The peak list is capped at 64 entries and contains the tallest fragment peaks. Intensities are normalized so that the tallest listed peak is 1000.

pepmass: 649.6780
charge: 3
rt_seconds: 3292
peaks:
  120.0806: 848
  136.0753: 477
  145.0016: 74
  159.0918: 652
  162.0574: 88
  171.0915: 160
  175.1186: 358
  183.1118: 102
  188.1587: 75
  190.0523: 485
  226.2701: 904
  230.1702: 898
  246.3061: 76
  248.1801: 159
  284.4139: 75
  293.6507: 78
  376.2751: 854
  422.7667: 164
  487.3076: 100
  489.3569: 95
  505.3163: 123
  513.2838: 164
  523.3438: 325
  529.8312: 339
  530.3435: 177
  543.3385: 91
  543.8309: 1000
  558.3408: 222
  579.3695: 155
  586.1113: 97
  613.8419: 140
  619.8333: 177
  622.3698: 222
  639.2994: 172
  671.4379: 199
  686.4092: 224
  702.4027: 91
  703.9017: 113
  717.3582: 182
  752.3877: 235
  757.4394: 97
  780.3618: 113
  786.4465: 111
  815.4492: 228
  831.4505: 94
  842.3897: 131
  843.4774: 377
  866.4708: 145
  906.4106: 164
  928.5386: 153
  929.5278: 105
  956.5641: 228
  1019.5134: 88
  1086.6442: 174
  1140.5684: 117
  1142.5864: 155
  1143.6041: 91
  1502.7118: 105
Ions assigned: 376.2751 y1 | 523.3438 y2 | 686.4092 y3 | 815.4492 y4 | 928.5386 y5 | 190.0523 b1 | 906.4106 b5 | 162.0574 a1 | 717.3582 internal-DDK(tmt)E | 120.0806 Imm-F | 136.0753 Imm-Y | 230.1702 tag ion
Proposed sequence: (ac)-M(ox)DDK(tmt)ELIEYFK(tmt)
Match confidence: almost certain, 99%
Modifications: acetylation on the N-terminus, oxidation on M1, a TMT 6/10/11-plex tag on K4 and a TMT 6/10/11-plex tag on K11; Formula: C83[13C]8H141N15[15N]2O27S; Error: +0.5 ppm; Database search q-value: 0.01; Source protein: Translation initiation factor eIF2B subunit alpha (EIF2B1, Q14232); Taxon: Homo sapiens

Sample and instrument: The analysed material came from Homo sapiens. The sample: strain: SaOS-2; material: osteosarcoma cells; tmt mix: MST4 overexpression and empty vector control, three replicates each. Peptides were generated by digestion with trypsin. Spectra were acquired by HCD fragmentation; the instrument was Orbitrap Fusion.